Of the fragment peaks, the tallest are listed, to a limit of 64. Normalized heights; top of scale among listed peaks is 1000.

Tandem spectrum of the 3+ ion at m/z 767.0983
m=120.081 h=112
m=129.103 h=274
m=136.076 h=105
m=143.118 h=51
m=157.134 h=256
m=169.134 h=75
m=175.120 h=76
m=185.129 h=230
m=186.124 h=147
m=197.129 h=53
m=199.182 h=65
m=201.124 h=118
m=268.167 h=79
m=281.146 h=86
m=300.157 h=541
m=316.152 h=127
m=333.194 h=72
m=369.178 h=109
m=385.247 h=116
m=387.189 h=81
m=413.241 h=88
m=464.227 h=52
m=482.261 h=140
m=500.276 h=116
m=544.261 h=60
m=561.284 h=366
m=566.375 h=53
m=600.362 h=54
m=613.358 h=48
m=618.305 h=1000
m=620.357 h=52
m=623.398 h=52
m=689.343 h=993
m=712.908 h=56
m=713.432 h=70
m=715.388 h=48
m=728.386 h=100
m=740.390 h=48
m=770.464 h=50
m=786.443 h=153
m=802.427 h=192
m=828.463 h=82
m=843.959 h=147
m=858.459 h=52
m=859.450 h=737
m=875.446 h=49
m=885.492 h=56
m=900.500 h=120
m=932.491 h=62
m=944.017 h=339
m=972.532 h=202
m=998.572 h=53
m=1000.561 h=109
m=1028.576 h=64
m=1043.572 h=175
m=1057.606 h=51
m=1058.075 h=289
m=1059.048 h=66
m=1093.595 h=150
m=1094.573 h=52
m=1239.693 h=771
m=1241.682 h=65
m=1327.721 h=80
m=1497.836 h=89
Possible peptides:
1) IADLSLDFGKPVALGIAGPGMTR | 0.90
Mods: none; Elemental formula: C103H171N27O30S; Monoisotopic mass: 2298.2406 Da; Error: +14.1 ppm; Intensity explained: 84%; Cleavages seen: 18 of 22; Observed mass: 2298.273 Da; Order not fixed by the main ion series: G9-K10, P11-V12, G20-T22
Fragment ions:
m=120.081 h=112 <imm(F)>
m=129.103 h=274 <none>
m=136.076 h=105 <none>
m=143.118 h=51 <none>
m=157.134 h=256 <a2>
m=169.134 h=75 <int. PV-CO>
m=175.120 h=76 <y1>
m=185.129 h=230 <b2>
m=186.124 h=147 <int. GK>
m=197.129 h=53 <int. PV>
m=199.182 h=65 <none>
m=201.124 h=118 <int. LS>
m=268.167 h=79 <int. PVA>
m=281.146 h=86 <y5++>
m=300.157 h=541 <b3>
m=316.152 h=127 <int. DLS>
m=333.194 h=72 <int. FGK>
m=369.178 h=109 <none>
m=385.247 h=116 <a4>
m=387.189 h=81 <int. ADLS>
m=413.241 h=88 <b4>
m=464.227 h=52 <y4>
m=482.261 h=140 <b5-H2O>
m=500.276 h=116 <b5>
m=544.261 h=60 <y5-NH3>
m=561.284 h=366 <y5>
m=566.375 h=53 <none>
m=600.362 h=54 <none>
m=613.358 h=48 <b6>
m=618.305 h=1000 <y6>
m=620.357 h=52 <none>
m=623.398 h=52 <none>
m=689.343 h=993 <y7>
m=712.908 h=56 <y15++>
m=713.432 h=70 <none>
m=715.388 h=48 <none>
m=728.386 h=100 <b7>
m=740.390 h=48 <none>
m=770.464 h=50 <none>
m=786.443 h=153 <y16++>
m=802.427 h=192 <y8>
m=828.463 h=82 <none>
m=843.959 h=147 <y17++>
m=858.459 h=52 <none>
m=859.450 h=737 <y9>
m=875.446 h=49 <none>
m=885.492 h=56 <none>
m=900.500 h=120 <y18++>
m=932.491 h=62 <none>
m=944.017 h=339 <y19++>
m=972.532 h=202 <y10>
m=998.572 h=53 <none>
m=1000.561 h=109 <y20++>
m=1028.576 h=64 <none>
m=1043.572 h=175 <y11>
m=1057.606 h=51 <none>
m=1058.075 h=289 <y21++>
m=1059.048 h=66 <none>
m=1093.595 h=150 <y22++>
m=1094.573 h=52 <none>
m=1239.693 h=771 <y13>
m=1241.682 h=65 <none>
m=1327.721 h=80 <b13>
m=1497.836 h=89 <b15>

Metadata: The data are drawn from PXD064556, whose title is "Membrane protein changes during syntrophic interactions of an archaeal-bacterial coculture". Organisms in this study: Nitratidesulfovibrio vulgaris str. Hildenborough and Methanococcus maripaludis S2. Conditions of this sample: material: whole cells; medium: CCMA medium, anaerobic, 37 °C; time: stationary phase. Protease used: trypsin. Note that the data were acquired on Orbitrap Exploris 480 with HCD fragmentation.